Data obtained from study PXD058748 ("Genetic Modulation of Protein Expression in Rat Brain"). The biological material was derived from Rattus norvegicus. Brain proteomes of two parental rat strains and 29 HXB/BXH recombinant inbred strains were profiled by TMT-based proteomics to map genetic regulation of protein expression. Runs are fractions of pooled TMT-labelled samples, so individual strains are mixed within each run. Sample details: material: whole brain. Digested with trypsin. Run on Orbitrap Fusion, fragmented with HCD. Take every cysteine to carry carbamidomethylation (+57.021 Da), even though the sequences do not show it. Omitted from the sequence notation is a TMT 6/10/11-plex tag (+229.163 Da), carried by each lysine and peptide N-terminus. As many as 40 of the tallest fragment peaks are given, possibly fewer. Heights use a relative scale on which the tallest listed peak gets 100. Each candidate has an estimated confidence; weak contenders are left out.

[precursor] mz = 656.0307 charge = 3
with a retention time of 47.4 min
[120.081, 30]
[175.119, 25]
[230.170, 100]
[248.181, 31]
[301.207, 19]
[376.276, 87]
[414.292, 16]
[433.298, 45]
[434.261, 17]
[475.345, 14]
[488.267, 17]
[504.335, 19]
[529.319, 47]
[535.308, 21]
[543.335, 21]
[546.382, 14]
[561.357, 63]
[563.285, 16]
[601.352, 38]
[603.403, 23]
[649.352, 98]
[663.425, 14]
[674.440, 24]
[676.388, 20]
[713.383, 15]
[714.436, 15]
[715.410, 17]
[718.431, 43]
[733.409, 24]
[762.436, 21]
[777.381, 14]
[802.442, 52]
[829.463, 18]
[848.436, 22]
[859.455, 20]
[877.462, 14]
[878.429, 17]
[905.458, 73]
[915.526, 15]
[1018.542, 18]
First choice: GFTNLSTTLSAQELVR
Match confidence: 99%
Alternative assignments: none
Chemical formula: C83[13C]4H145N22[15N]O28; Calculated mass: 1965.0734 Da; Mass error: -1.6 ppm; Bond coverage: 8 of 15; Organism: Rattus norvegicus; Measured neutral mass: 1965.070 Da; Residues the ladder does not order: G1-F2, S6-T8, A11-V15
Peak annotations:
[120.081, 30] (imm(F))
[175.119, 25] (y1)
[230.170, 100] (tag ion)
[248.181, 31] (?)
[301.207, 19] (?)
[376.276, 87] (?)
[414.292, 16] (?)
[433.298, 45] (?)
[434.261, 17] (b2)
[475.345, 14] (?)
[488.267, 17] (?)
[504.335, 19] (?)
[529.319, 47] (?)
[535.308, 21] (b3)
[543.335, 21] (?)
[546.382, 14] (?)
[561.357, 63] (?)
[563.285, 16] (?)
[601.352, 38] (?)
[603.403, 23] (?)
[649.352, 98] (b4)
[663.425, 14] (?)
[674.440, 24] (?)
[676.388, 20] (?)
[713.383, 15] (?)
[714.436, 15] (?)
[715.410, 17] (y6)
[718.431, 43] (?)
[733.409, 24] (?)
[762.436, 21] (b5)
[777.381, 14] (?)
[802.442, 52] (y7)
[829.463, 18] (?)
[848.436, 22] (?)
[859.455, 20] (?)
[877.462, 14] (?)
[878.429, 17] (?)
[905.458, 73] (?)
[915.526, 15] (y8)
[1018.542, 18] (?)